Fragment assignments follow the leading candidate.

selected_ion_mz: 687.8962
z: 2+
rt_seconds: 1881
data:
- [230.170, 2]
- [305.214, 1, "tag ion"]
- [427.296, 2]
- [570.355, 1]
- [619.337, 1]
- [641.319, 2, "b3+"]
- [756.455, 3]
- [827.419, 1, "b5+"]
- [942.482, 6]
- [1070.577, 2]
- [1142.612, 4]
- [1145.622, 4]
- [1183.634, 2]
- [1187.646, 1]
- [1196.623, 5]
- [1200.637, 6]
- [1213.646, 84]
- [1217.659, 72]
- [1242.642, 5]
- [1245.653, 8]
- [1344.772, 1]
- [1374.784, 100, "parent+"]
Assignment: [TMTpro]-GQEVSPK[TMTpro] + a sodium ion in place of a proton (+21.982 Da) (site open), 0.25

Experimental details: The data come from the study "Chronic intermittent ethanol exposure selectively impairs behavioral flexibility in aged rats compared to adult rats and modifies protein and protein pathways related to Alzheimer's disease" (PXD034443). Taxon: Rattus norvegicus. Recorded for this sample: material: hippocampus; time: aged (70 weeks old at start); tmt mix: ethanol gavage and water gavage rats; fraction: 23. Proteins were digested with trypsin. Data acquired on Q Exactive HF.